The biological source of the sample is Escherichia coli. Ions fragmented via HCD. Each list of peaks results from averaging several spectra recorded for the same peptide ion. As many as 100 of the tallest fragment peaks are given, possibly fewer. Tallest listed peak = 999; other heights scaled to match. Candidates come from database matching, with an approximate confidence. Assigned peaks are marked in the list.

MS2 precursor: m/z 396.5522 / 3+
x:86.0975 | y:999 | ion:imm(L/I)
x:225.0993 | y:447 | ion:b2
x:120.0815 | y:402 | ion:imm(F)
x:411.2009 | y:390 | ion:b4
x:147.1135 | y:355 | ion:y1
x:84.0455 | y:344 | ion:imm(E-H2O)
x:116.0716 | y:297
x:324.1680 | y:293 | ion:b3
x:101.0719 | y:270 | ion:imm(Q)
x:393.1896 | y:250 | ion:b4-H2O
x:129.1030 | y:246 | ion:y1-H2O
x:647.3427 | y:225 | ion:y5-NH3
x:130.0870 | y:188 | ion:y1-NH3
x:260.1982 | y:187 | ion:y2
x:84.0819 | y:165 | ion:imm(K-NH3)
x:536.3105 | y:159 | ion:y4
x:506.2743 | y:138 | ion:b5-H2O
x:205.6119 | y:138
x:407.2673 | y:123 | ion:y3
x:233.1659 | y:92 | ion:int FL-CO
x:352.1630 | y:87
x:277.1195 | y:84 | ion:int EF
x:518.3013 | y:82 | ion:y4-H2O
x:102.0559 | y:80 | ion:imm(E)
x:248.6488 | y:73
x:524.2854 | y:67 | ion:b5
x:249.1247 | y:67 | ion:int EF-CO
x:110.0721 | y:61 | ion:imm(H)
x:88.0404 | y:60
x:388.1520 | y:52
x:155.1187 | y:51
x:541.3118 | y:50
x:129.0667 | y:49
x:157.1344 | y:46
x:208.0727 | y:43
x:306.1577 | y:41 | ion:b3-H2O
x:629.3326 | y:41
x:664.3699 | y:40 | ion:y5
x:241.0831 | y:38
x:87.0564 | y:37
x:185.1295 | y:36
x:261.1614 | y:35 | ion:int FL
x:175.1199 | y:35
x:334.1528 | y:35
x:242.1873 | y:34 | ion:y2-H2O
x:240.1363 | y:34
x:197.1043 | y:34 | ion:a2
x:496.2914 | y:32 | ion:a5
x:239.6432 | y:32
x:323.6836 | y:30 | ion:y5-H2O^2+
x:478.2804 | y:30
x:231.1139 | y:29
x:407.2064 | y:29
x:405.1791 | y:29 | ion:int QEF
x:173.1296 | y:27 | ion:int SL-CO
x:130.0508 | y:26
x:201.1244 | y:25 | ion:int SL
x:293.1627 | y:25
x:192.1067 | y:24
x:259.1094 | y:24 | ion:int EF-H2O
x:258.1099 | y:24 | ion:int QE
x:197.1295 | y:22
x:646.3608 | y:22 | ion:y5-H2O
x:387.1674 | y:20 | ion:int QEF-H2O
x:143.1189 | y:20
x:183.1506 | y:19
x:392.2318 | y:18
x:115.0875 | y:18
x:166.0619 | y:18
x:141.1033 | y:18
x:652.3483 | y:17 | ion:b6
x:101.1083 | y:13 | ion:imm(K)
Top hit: SHVSLQEFLK (0.99)
Chemical formula: C54H86N14O16
Calculated mass: 1186.6346 Da
Matched intensity: 80%
Cleavages seen: 8 of 9
Order taken from the database: S1-H2